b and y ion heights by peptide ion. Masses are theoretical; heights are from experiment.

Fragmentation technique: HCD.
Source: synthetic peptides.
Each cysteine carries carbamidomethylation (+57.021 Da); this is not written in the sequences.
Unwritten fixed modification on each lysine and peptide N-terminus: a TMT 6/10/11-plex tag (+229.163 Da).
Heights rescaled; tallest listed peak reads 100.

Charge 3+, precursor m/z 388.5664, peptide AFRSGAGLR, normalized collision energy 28
  175.119: 99.0 <y(1)>
  280.661: 9.0 <y(6)^2>
  288.203: 12.0 <y(2)>
  301.207: 28.0 <b(1)>
  302.692: 65.0 <b(3)^2>
  345.224: 43.0 <y(3)>
  346.208: 21.0 <b(4)^2>
  416.262: 32.0 <y(4)>
  432.246: 16.0 <y(8)^2>
  438.748: 90.0 <b(7)^2>
  448.276: 41.0 <b(2)>
  473.283: 56.0 <y(5)>
  495.290: 100.0 <b(8)^2>
  560.315: 78.0 <y(6)>

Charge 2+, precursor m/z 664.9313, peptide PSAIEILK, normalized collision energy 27
  327.223: 3.0 <b(1)>
  376.276: 100.0 <y(1)>
  414.255: 35.0 <b(2)>
  458.307: 2.0 <y(6)^2>
  485.292: 62.0 <b(3)>
  489.360: 57.0 <y(2)>
  598.376: 58.0 <b(4)>
  602.444: 50.0 <y(3)>
  727.419: 50.0 <b(5)>
  731.486: 45.0 <y(4)>
  840.503: 30.0 <b(6)>
  844.570: 23.0 <y(5)>
  915.608: 11.0 <y(6)>
  953.587: 18.0 <b(7)>
  1002.640: 9.0 <y(7)>

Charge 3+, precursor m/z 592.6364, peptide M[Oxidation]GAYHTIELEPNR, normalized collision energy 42
  175.119: 54.0 <y(1)>
  289.162: 4.0 <y(2)>
  377.206: 6.0 <b(1)>
  386.215: 100.0 <y(3)>
  403.197: 18.0 <b(5)^2>
  434.227: 12.0 <b(2)>
  453.721: 11.0 <b(6)^2>
  505.264: 51.0 <b(3)>
  515.257: 16.0 <y(4)>
  574.784: 2.0 <b(8)^2>
  628.341: 47.0 <y(5)>
  668.328: 67.0 <b(4)>
  757.384: 56.0 <y(6)>
  805.386: 2.0 <b(5)>
  870.468: 42.0 <y(7)>
  971.516: 35.0 <y(8)>
  1108.575: 4.0 <y(9)>

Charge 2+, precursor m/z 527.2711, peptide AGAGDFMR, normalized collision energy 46
  175.119: 70.0 <y(1)>
  301.207: 15.0 <b(1)>
  306.159: 10.0 <y(2)>
  358.229: 9.0 <b(2)>
  429.266: 11.0 <b(3)>
  453.228: 46.0 <y(3)>
  486.287: 17.0 <b(4)>
  601.314: 100.0 <b(5)>
  625.276: 2.0 <y(5)>
  696.313: 1.0 <y(6)>
  748.383: 7.0 <b(6)>
  753.335: 5.0 <y(7)>

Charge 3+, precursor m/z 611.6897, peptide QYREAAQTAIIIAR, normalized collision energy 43
  175.119: 100.0 <y(1)>
  246.156: 14.0 <y(2)>
  339.200: 9.0 <b(3)^2>
  358.229: 28.0 <b(1)>
  359.240: 16.0 <y(3)>
  403.722: 8.0 <b(4)^2>
  439.240: 7.0 <b(5)^2>
  472.324: 21.0 <y(4)>
  474.759: 8.0 <b(6)^2>
  521.292: 12.0 <b(2)>
  538.788: 27.0 <b(7)^2>
  585.408: 17.0 <y(5)>
  589.312: 51.0 <b(8)^2>
  624.830: 68.0 <b(9)^2>
  656.445: 21.0 <y(6)>
  681.372: 21.0 <b(10)^2>
  737.914: 3.0 <b(11)^2>
  738.420: 6.0 <y(13)^2>
  757.493: 17.0 <y(7)>
  885.552: 8.0 <y(8)>
  948.510: 2.0 <b(6)>
  956.589: 7.0 <y(9)>
  1027.626: 6.0 <y(10)>
  1156.668: 6.0 <y(11)>
  1177.616: 2.0 <b(8)>
  1248.653: 5.0 <b(9)>

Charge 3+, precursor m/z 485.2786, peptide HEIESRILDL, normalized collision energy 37
  132.102: 26.0 <y(1)>
  184.118: 15.0 <b(1)^2>
  247.129: 14.0 <y(2)>
  248.639: 25.0 <b(2)^2>
  305.182: 12.0 <b(3)^2>
  367.229: 93.0 <b(1)>
  369.703: 5.0 <b(4)^2>
  491.269: 54.0 <b(6)^2>
  496.272: 100.0 <b(2)>
  547.811: 17.0 <b(7)^2>
  604.353: 12.0 <b(8)^2>
  609.356: 12.0 <b(3)>
  629.398: 2.0 <y(5)>
  661.867: 56.0 <b(9)^2>
  716.430: 31.0 <y(6)>
  738.398: 7.0 <b(4)>
  825.430: 2.0 <b(5)>
  845.473: 46.0 <y(7)>
  958.557: 6.0 <y(8)>
  1087.599: 2.0 <y(9)>

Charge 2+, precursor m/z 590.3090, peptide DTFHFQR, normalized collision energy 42
  175.119: 75.0 <y(1)>
  303.178: 15.0 <y(2)>
  345.197: 35.0 <b(1)>
  365.690: 39.0 <b(4)^2>
  439.224: 5.0 <b(5)^2>
  446.245: 36.0 <b(2)>
  450.246: 14.0 <y(3)>
  503.253: 4.0 <b(6)^2>
  587.305: 11.0 <y(4)>
  593.313: 100.0 <b(3)>
  730.372: 36.0 <b(4)>
  734.373: 9.0 <y(5)>
  835.421: 39.0 <y(6)>
  877.441: 7.0 <b(5)>

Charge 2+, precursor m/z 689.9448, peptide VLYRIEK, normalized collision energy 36
  329.239: 62.0 <b(1)>
  376.276: 100.0 <y(1)>
  442.323: 32.0 <b(2)>
  469.287: 6.0 <y(5)^2>
  502.311: 15.0 <b(6)^2>
  505.318: 24.0 <y(2)>
  605.386: 10.0 <b(3)>
  618.402: 27.0 <y(3)>
  761.487: 16.0 <b(4)>
  937.567: 14.0 <y(5)>
  1003.614: 28.0 <b(6)>
  1050.651: 27.0 <y(6)>

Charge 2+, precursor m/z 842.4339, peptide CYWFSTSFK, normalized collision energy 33
  376.276: 61.0 <y(1)>
  390.201: 100.0 <b(1)>
  523.344: 30.0 <y(2)>
  553.264: 73.0 <b(2)>
  610.376: 40.0 <y(3)>
  711.424: 23.0 <y(4)>
  739.344: 72.0 <b(3)>
  798.456: 74.0 <y(5)>
  886.412: 46.0 <b(4)>
  945.524: 68.0 <y(6)>
  973.444: 24.0 <b(5)>
  1074.492: 12.0 <b(6)>
  1131.604: 39.0 <y(7)>
  1161.524: 10.0 <b(7)>
  1294.667: 31.0 <y(8)>
  1308.592: 7.0 <b(8)>

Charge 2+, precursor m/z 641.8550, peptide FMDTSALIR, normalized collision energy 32
  175.119: 72.0 <y(1)>
  288.203: 7.0 <y(2)>
  377.239: 25.0 <b(1)>
  401.287: 3.0 <y(3)>
  472.324: 3.0 <y(4)>
  508.279: 10.0 <b(2)>
  559.356: 5.0 <y(5)>
  623.306: 87.0 <b(3)>
  660.404: 100.0 <y(6)>
  724.354: 7.0 <b(4)>
  775.431: 14.0 <y(7)>
  811.386: 15.0 <b(5)>
  882.423: 60.0 <b(6)>
  906.471: 29.0 <y(8)>
  995.507: 59.0 <b(7)>
  1108.591: 24.0 <b(8)>